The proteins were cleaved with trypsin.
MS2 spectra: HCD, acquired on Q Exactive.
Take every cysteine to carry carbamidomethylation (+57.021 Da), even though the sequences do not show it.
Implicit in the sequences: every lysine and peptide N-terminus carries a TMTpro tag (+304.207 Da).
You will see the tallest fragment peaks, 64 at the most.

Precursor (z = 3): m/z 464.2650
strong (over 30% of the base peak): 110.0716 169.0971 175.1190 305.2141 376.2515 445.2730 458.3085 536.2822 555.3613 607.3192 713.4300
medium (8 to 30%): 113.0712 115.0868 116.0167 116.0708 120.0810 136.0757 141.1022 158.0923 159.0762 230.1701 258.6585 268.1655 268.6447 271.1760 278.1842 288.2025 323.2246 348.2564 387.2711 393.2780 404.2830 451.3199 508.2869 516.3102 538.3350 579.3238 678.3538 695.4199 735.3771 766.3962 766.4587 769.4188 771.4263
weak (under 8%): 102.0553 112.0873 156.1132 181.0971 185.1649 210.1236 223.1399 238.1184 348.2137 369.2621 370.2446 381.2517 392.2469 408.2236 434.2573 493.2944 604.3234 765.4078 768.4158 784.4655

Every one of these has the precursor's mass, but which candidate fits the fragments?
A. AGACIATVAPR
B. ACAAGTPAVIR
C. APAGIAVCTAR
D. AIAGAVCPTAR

Option: B; peptide: ACAAGTPAVIR. Per candidate, the matched b and y ions number 2 for A, 13 for B, 2 for C and 2 for D.

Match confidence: 99%
Assigned peaks: 112.0873 [R-NH3 immonium], 141.1022 [int(PA-CO)], 158.0923 [y1-NH3], 159.0762 [int(GT)], 169.0971 [int(PA)], 175.1190 [y1], 268.1655 [int(PAV)], 271.1760 [y2-NH3], 278.1842 [y5++], 288.2025 [y2], 305.2141 [cleaved tag], 348.2137 [y7-H2O++], 348.2564 [a1], 369.2621 [y3-H2O], 370.2446 [y3-NH3], 376.2515 [b1], 381.2517 [int(PAVI)], 387.2711 [y3], 458.3085 [y4], 508.2869 [a2], 536.2822 [b2], 538.3350 [y5-NH3], 555.3613 [y5], 579.3238 [a3], 607.3192 [b3], 678.3538 [b4], 695.4199 [y7-H2O], 713.4300 [y7], 735.3771 [b5], 766.4587 [y8-H2O], 784.4655 [y8]